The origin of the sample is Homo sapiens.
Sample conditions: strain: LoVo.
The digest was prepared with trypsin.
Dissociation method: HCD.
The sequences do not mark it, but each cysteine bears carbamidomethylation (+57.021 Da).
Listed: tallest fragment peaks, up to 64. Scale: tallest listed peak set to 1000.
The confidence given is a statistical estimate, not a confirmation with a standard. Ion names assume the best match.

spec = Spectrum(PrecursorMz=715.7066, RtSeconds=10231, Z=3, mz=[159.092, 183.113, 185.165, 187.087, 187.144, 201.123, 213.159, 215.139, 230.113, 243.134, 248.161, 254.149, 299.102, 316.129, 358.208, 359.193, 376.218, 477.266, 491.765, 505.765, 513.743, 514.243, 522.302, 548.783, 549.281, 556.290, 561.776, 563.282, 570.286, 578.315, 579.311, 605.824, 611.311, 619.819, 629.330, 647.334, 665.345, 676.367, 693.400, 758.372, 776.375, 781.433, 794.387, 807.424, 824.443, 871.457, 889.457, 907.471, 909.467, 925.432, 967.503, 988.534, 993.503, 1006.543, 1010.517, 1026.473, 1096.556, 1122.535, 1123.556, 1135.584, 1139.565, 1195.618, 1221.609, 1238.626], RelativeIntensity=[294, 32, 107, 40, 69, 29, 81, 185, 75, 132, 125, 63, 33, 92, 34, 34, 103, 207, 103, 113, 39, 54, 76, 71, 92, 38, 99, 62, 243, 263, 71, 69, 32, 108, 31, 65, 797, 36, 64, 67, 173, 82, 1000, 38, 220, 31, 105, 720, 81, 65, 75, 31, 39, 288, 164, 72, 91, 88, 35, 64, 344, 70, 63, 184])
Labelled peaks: 248.161 is y2, 376.218 is y3, 477.266 is y4, 578.315 is y5, 665.345 is y6, 794.387 is y7, 907.471 is y8, 1006.543 is y9, 1135.584 is y10, 215.139 is b2, 522.302 is b5, 693.400 is b6, 824.443 is b7, 1010.517 is b8, 505.765 is b8++, 1139.565 is b9, 570.286 is b9++, 1238.626 is b10, 619.819 is b10++, 676.367 is b11++, 358.208 is y3-H2O, 359.193 is y3-NH3, 647.334 is y6-H2O, 776.375 is y7-H2O, 889.457 is y8-H2O, 988.534 is y9-H2O, 254.149 is b3-H2O, 807.424 is b7-NH3, 993.503 is b8-NH3, 1122.535 is b9-NH3, 561.776 is b9-NH3++, 1221.609 is b10-NH3, 611.311 is b10-NH3++, 187.144 is a2, 185.165 is int VL-CO, 213.159 is int VL, 230.113 is int TQ, 243.134 is int LE, 316.129 is int WE, 159.092 is imm. W
Peptide: LTGLHK[Carbamyl]MWEVLESTTQTK - 60% or [Carbamyl]-LTGLHKMWEVLESTTQTK - 35%
The doubt is over which residue is modified.